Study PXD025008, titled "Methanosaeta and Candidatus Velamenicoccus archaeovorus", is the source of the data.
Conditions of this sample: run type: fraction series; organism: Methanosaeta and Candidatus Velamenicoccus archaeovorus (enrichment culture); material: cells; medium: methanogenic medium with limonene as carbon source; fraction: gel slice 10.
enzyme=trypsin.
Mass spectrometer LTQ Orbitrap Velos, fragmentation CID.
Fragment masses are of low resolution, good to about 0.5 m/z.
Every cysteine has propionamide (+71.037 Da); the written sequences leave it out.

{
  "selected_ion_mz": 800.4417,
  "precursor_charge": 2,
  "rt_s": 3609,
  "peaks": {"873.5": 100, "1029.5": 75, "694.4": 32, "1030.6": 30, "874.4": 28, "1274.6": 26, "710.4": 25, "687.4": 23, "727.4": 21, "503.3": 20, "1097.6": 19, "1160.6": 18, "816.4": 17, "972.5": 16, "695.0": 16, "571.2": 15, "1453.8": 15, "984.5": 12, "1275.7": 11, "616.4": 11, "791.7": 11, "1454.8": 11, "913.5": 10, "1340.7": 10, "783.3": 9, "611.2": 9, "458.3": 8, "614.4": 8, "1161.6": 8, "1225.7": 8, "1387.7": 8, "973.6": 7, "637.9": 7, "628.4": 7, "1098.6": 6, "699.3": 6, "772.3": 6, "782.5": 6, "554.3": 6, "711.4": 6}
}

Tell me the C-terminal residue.
K = lysine.

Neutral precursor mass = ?
1598.869 Da, the result of (m/z minus 1.00728) times 2.

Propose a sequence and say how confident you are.
IVINMGVGEAIQDIK
Posterior probability: 0.99
Also possible: none in contention

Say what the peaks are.
- 503.3: y4
- 554.3: b5-NH3
- 571.2: b5
- 611.2: b6-NH3
- 616.4: y5
- 628.4: b6
- 637.9: y12²⁺
- 687.4: y6
- 694.4: y13²⁺
- 699.3: a7
- 710.4: b7-NH3
- 711.4: b7-NH3 13C
- 727.4: b7
- 791.7: precursor-H2O²⁺
- 816.4: y7
- 873.5: y8
- 874.4: y8 13C
- 913.5: b9
- 972.5: y9
- 973.6: y9 13C
- 984.5: b10
- 1029.5: y10
- 1030.6: y10 13C
- 1097.6: b11
- 1098.6: b11 13C
- 1160.6: y11
- 1161.6: y11 13C
- 1225.7: b12
- 1274.6: y12
- 1275.7: y12 13C
- 1340.7: b13
- 1387.7: y13
- 1453.8: b14
- 1454.8: b14 13C